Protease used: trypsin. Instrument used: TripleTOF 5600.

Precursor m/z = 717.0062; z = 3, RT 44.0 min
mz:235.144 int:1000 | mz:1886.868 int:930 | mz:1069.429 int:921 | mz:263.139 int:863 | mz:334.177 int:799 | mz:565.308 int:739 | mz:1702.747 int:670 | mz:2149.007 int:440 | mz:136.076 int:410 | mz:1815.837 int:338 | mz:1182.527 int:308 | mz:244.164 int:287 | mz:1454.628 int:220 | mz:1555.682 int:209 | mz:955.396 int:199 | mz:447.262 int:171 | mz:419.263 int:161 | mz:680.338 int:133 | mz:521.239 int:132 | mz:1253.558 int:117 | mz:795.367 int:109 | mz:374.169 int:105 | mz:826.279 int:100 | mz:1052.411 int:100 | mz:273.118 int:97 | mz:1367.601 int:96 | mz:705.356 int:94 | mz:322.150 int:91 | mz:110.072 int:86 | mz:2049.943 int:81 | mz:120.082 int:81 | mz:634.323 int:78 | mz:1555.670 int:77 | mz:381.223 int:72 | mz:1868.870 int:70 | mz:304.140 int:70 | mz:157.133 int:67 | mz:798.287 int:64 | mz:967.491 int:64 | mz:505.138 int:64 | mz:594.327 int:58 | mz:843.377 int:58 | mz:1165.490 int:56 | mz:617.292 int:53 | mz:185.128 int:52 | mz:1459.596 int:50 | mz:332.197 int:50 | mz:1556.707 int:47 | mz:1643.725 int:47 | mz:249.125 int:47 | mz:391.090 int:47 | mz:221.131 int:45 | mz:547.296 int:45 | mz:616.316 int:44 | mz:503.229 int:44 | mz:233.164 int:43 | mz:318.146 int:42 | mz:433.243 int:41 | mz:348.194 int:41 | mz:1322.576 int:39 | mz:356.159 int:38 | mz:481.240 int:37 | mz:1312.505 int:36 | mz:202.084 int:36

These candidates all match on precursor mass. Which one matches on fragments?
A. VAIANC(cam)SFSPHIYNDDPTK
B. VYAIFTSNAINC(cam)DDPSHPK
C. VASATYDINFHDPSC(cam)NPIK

Candidate B. b and y ions matched in the spectrum: 1 for A, 21 for B and 2 for C.

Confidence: near certain, 99%
Annotation: 110.072 [imm(H)] | 120.082 [imm(F)] | 136.076 [imm(Y)] | 157.133 [internal-AI-CO] | 185.128 [internal-AI] | 202.084 [internal-SN] | 235.144 [a(2)] | 244.164 [y(2)] | 249.125 [internal-FT] | 263.139 [b(2)] | 273.118 [internal-SNA] | 304.140 [internal-PSH-H2O] | 322.150 [internal-PSH] | 332.197 [internal-AIF] | 334.177 [b(3)] | 348.194 [internal-YAI] | 374.169 [internal-TSNA] | 381.223 [y(3)] | 391.090 [internal-C(cam)DD] | 419.263 [a(4)] | 433.243 [internal-AIFT] | 447.262 [b(4)] | 505.138 [internal-NC(cam)DD] | 547.296 [y(5)-H2O] | 565.308 [y(5)] | 594.327 [b(5)] | 680.338 [y(6)] | 795.367 [y(7)] | 843.377 [y(15)-NH3++] | 955.396 [y(8)] | 967.491 [b(9)] | 1052.411 [y(9)-NH3] | 1069.429 [y(9)] | 1165.490 [y(10)-NH3] | 1182.527 [y(10)] | 1253.558 [y(11)] | 1367.601 [y(12)] | 1454.628 [y(13)] | 1555.682 [y(14)] | 1702.747 [y(15)] | 1815.837 [y(16)] | 1868.870 [y(17)-H2O] | 1886.868 [y(17)] | 2049.943 [y(18)] | 2149.007 [precursor]